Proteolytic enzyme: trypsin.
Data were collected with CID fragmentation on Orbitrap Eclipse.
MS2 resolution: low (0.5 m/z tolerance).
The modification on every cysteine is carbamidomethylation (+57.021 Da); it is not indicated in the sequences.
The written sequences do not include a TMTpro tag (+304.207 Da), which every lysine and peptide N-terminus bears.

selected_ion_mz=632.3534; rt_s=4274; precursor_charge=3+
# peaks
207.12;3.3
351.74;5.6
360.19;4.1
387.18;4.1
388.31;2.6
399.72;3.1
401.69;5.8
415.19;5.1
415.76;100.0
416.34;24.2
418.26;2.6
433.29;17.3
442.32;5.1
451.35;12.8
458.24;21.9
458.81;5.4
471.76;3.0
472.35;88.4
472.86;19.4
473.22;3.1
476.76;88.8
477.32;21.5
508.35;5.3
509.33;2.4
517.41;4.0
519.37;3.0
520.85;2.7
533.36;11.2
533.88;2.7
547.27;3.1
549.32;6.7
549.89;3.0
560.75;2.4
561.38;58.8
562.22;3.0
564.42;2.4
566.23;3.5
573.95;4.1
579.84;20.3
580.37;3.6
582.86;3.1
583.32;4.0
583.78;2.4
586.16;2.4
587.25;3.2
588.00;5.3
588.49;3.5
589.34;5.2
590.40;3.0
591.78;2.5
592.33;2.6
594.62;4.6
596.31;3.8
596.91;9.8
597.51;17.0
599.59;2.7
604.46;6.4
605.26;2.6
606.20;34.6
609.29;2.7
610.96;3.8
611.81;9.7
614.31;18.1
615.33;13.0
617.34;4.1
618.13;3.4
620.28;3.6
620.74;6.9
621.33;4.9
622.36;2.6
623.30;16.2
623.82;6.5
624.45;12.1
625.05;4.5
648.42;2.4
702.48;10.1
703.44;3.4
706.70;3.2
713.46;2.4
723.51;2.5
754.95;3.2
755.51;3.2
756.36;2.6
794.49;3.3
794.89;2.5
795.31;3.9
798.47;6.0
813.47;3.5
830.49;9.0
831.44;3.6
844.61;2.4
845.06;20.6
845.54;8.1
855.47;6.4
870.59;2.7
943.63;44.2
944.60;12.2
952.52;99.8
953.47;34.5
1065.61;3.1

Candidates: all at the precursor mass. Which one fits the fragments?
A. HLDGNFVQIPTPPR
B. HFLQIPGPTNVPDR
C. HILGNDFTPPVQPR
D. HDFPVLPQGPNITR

B, namely HFLQIPGPTNVPDR. b and y ions that find a matching peak: 2 for A, 21 for B, 7 for C and 5 for D.

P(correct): 0.99
Assignments: 387.18 y3, 798.47 y7, 855.47 y8, 952.52 y9, 476.76 y9^2, 1065.61 y10, 533.36 y10^2, 597.51 y11^2, 442.32 b1, 589.34 b2, 702.48 b3, 830.49 b4, 415.76 b4^2, 943.63 b5, 472.35 b5^2, 561.38 a2, 703.44 b3 iso1, 831.44 b4 iso1, 944.60 b5 iso1, 953.47 y9 iso1